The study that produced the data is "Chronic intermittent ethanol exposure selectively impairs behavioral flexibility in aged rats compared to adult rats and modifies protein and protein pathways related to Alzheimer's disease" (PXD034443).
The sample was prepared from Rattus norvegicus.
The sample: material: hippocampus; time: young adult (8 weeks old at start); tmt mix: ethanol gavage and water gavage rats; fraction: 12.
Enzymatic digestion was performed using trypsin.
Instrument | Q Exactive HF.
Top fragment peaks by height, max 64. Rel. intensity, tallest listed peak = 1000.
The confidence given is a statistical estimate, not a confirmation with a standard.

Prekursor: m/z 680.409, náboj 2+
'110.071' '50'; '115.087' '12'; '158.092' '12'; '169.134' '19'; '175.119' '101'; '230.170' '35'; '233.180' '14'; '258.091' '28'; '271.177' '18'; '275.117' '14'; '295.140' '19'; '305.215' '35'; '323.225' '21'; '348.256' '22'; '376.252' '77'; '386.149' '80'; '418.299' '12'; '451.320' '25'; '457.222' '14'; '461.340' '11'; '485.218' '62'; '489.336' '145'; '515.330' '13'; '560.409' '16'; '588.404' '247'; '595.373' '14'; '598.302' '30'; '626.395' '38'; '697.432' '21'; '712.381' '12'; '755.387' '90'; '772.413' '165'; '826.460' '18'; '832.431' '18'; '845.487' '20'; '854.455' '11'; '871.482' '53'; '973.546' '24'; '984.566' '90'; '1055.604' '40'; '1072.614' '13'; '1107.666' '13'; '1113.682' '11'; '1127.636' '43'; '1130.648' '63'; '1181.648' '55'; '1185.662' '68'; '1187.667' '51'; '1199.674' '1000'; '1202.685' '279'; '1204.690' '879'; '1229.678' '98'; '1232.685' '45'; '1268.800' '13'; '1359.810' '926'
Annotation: 175.119 = y1; 515.330 = y4; 772.413 = y6; 871.482 = y7; 984.566 = y8; 376.252 = b1; 489.336 = b2; 588.404 = b3; 845.487 = b5; 973.546 = b6; 1072.614 = b7; 158.092 = y1-NH3; 271.177 = y2-NH3; 755.387 = y6-NH3; 854.455 = y7-NH3; 348.256 = a1; 461.340 = a2; 560.409 = a3; 1359.810 = precursor; 386.149 = int. PC[Carbamidomethyl]Q; 485.218 = int. VPC[Carbamidomethyl]Q; 598.302 = int. PC[Carbamidomethyl]QVL; 305.215 = cleaved tag
Peptide call: [TMTpro]-ALVPC[Carbamidomethyl]QVLR
Estimated confidence: secure, 99%
Calculated mass: 1358.8029 Da
Share of listed intensity explained: 43%
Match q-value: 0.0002
Order not fixed by the main ion series: P4-C5